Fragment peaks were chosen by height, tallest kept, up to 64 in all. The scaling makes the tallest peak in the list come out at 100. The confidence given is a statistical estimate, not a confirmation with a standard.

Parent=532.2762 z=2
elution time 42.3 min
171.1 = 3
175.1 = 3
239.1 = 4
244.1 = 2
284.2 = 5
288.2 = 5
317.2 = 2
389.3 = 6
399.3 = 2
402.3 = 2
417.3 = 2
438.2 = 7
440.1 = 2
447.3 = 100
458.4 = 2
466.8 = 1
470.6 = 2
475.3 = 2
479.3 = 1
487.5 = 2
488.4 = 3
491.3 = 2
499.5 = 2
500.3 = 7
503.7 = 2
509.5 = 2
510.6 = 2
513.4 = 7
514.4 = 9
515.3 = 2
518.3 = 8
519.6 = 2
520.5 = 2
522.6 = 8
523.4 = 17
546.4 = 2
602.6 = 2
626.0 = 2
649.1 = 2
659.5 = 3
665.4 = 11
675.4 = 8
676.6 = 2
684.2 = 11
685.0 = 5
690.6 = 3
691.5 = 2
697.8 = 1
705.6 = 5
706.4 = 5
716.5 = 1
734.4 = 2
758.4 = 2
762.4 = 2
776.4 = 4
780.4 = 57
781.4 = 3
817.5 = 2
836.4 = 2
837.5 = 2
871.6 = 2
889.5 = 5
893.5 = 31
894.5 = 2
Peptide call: GIIDM[Oxidation]ETLR
P(correct): 99%
Modifications: oxidation on M5
Theoretical neutral mass: 1062.5379 Da
Error: -0.1 ppm
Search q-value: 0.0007
Protein: Uncharacterized conserved protein YaaN involved in tellurite resistance (SAMN02745229_02829, A0A1M5ZYL4)
Precursor neutral mass: 1062.538 Da
What each peak is:
447.3,y7^2
780.4,y6
893.5,y7
523.4,precursor-H2O^2
665.4,y5
675.4,b6
518.3,y4
500.3,y4-H2O
389.3,y3
284.2,b3
889.5,b8
288.2,y2
776.4,b7
175.1,y1
171.1,b2
781.4,y6 isotope
894.5,y7 isotope

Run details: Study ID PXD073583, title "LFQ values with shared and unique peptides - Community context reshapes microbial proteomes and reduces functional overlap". Experimental condition: medium: YCFA medium. Protease for the digest: trypsin. Note that fragmentation was by CID. Fragments were measured at unit resolution, so match them within 0.5 m/z.